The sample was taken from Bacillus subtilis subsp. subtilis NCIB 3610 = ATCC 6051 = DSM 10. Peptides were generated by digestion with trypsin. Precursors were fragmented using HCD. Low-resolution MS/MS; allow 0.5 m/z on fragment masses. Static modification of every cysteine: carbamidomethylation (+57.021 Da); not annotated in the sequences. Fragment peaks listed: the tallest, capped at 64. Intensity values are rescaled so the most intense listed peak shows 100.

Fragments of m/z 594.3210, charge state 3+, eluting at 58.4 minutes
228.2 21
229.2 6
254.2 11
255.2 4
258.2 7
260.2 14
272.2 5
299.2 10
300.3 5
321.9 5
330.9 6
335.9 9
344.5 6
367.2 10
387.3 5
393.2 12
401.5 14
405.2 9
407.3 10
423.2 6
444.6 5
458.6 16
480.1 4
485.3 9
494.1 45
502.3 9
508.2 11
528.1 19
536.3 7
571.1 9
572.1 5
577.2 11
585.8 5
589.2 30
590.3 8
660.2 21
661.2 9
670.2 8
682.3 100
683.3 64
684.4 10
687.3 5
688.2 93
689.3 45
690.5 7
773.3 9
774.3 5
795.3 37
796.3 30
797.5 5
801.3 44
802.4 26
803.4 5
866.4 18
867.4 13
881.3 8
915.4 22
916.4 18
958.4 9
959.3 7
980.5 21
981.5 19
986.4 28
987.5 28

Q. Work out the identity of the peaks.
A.
260.2: y2
272.2: b2
344.5: b6 2+
407.3: y3
494.1: b9 2+
508.2: y4
571.1: b5-H2O
589.2: b5
590.3: b5 13C
660.2: a6
670.2: b6-H2O
682.3: y6
688.2: b6
689.3: b6 13C
773.3: a7
795.3: y7
801.3: b7
802.4: b7 13C
866.4: y8
867.4: y8 13C
915.4: b8
980.5: y9
986.4: b9

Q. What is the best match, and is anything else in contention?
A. DRTESVLNAISSTFLK
Estimated confidence: very high, 99%
Lower-ranked matches: -

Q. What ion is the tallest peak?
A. m/z 682.3 is y6: the last 6 residues (SSTFLK), charge 1+.

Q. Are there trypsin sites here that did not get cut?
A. After R2; 1 in total.

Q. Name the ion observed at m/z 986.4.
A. The peak at m/z 986.4 belongs to b9, i.e. the first 9 residues (DRTESVLNA), charge 1+.

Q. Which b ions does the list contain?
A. b2, b5, b6, b7, b8 and b9.